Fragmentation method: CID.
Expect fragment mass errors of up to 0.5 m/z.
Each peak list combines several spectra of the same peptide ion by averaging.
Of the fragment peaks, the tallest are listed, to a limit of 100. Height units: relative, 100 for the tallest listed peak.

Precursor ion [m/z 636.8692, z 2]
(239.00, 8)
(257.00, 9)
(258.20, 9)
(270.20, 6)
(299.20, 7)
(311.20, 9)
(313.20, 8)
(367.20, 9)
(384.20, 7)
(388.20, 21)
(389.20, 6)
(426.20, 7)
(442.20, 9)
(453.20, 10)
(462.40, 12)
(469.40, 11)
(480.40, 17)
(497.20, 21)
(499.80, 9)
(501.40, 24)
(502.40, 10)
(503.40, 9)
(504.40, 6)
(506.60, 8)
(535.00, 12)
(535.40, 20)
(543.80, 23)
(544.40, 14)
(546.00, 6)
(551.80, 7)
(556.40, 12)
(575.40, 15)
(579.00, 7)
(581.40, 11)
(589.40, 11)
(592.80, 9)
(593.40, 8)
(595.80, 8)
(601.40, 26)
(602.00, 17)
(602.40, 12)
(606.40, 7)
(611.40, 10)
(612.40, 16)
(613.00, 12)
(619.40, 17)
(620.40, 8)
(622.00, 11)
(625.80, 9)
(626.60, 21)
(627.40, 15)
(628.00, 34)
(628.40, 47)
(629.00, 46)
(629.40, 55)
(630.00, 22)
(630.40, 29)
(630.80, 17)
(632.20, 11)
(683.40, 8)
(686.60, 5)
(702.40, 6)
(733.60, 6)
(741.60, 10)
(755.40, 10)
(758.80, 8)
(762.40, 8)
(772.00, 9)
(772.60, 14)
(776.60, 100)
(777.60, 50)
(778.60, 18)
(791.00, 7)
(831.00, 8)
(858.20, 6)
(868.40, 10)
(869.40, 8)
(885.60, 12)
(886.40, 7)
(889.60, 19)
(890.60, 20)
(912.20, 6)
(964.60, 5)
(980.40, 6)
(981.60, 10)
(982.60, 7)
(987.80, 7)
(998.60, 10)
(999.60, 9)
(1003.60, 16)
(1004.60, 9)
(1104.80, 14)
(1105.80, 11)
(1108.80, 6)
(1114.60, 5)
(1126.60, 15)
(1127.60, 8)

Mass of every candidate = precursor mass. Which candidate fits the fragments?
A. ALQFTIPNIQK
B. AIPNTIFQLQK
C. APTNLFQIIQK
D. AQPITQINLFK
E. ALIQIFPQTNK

APTNLFQIIQK, labeled C.

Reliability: 0.99
Peaks accounted for: 270.20: b3; 367.20: b4-NH3; 384.20: b4; 388.20: y3; 389.20: y3 13C; 497.20: b5; 501.40: y4; 502.40: y4 13C; 601.40: y10^2; 612.40: y5-NH3; 628.00: parent-H2O^2; 629.40: y5; 755.40: b7-NH3; 772.60: b7; 776.60: y6; 777.60: y6 13C; 868.40: b8-NH3; 885.60: b8; 886.40: b8 13C; 889.60: y7; 981.60: b9-NH3; 982.60: b9-NH3 13C; 998.60: b9; 1003.60: y8; 1004.60: y8 13C; 1104.80: y9; 1105.80: y9 13C; 1108.80: b10-H2O; 1126.60: b10; 1127.60: b10 13C